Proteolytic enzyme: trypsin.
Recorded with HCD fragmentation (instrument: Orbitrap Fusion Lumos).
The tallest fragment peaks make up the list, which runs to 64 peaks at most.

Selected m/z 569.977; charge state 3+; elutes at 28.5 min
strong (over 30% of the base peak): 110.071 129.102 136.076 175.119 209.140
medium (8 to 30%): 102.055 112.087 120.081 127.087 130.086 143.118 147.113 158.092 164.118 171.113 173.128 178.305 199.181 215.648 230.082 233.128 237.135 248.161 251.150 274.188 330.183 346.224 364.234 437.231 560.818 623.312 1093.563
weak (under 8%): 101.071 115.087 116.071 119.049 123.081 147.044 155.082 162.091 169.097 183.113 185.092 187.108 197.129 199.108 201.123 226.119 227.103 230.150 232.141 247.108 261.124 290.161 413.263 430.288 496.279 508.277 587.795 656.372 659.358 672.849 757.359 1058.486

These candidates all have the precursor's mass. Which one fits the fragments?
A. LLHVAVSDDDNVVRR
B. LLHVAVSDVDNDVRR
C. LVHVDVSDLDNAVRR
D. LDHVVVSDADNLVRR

B, which is LLHVAVSDVDNDVRR. b and y ions matched to peaks: 8 for A, 10 for B, 4 for C and 4 for D.

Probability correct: 0.99
Peaks accounted for:
110.071: imm(H)
112.087: imm(R-NH3)
158.092: y1-NH3+
175.119: y1+
199.181: a2+
215.648: y3++
330.183: y5++
346.224: b3-H2O+
364.234: b3+
413.263: y3-NH3+
430.288: y3+
437.231: y7++
587.795: y10++
623.312: y11++
659.358: y5+
672.849: y12++
757.359: y6-NH3+
1058.486: y9-NH3+